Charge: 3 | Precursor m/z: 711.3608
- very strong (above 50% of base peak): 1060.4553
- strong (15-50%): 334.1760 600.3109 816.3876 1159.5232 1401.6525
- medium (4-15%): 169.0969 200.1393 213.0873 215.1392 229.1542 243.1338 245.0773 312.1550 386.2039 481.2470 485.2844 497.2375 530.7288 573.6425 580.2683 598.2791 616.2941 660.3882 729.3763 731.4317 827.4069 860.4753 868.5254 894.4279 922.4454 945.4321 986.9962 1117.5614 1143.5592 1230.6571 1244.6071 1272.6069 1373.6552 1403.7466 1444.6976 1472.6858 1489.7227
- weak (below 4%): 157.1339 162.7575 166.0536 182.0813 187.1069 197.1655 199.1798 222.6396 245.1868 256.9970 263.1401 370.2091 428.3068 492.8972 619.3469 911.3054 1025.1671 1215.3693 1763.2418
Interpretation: SRQIDTDEDVIEAKADTLL (99%)
Chemical formula: C89H150N24O36
Precursor mass error: -1.8 ppm
Share of listed intensity explained: 62%
Cleavages seen: 10 of 18
Protein match: Nucleoporin Nup54 alpha-helical domain-containing protein (npp-1, Q9U3B9)
Protein positions: 542-560
Measured neutral mass: 2131.061 Da
Order taken from the database: S1-I4, T6-D7, K14-T17
Annotation: 200.1393 [int. AK], 215.1392 [int. TL], 243.1338 [int. IE], 245.0773 [int. DE], 245.1868 [y2], 386.2039 [int. AKAD], 485.2844 [b4], 530.7288 [b9(2+)], 580.2683 [b10(2+)], 600.3109 [b5], 660.3882 [y6], 731.4317 [y7], 816.3876 [b7], 827.4069 [b15-18(2+)], 860.4753 [y8], 945.4321 [b8], 1060.4553 [b9], 1159.5232 [b10], 1244.6071 [a11], 1272.6069 [b11], 1373.6552 [a12], 1401.6525 [b12], 1444.6976 [a13], 1472.6858 [b13]

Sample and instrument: The sample was sourced from Caenorhabditis elegans. Sample details: strain: syp-4::ha(ie29); gfp::cosa-1(meIs8); genotype: HA-tagged SYP-4, GFP-tagged COSA-1; material: meiotic nuclei from germline; time: young adult (48 hours after L1); medium: peptone-enriched nematode growth medium with E. coli OP50; treatment: bait: anti-HA antibody (SYP-4::HA); extract: anti-HA immunoprecipitation, in-gel digestion. The peptides come from proteins digested with chymotrypsin.